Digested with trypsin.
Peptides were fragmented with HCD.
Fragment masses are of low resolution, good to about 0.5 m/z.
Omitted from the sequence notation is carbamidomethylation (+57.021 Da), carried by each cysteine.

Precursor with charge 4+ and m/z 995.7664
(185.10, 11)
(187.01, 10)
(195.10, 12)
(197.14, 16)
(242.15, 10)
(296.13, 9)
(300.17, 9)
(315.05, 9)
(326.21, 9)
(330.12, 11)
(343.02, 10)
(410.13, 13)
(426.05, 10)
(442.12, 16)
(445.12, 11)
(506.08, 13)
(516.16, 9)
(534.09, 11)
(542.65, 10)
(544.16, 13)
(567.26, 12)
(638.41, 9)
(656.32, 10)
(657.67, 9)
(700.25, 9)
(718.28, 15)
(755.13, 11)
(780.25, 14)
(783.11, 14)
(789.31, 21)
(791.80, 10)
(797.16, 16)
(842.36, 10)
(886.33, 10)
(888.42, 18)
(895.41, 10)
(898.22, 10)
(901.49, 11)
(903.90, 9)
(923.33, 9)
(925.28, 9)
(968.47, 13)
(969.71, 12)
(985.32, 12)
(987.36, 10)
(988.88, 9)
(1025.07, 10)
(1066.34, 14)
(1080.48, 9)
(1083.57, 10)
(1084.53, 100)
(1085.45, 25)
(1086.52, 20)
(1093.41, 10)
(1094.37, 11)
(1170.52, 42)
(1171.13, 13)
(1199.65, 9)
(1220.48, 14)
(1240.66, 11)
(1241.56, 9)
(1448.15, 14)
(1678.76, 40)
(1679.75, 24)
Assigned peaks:
* 185.10 = b2
* 442.12 = y4
* 700.25 = b7
* 718.28 = y6
* 789.31 = y7
* 886.33 = b9
* 888.42 = y8
* 903.90 = y16(2+)
* 985.32 = b10
* 987.36 = y9
* 1025.07 = y19(2+)
* 1084.53 = y10
* 1085.45 = y10 13C
* 1094.37 = y31(3+)
* 1170.52 = y21(2+)
* 1240.66 = y11
* 1241.56 = y11 13C
* 1678.76 = y15
* 1679.75 = y15 13C
Rank 1: AISNNEADAVTLDGGLVYEAGLKPNNLK[Formyl]PVVAEFHGTK [90%]
Mods: formylation on K28
Calculated mass: 3979.0327 Da
Error: +0.9 ppm
Explained intensity: 44%
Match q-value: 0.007
Observed mass: 3979.036 Da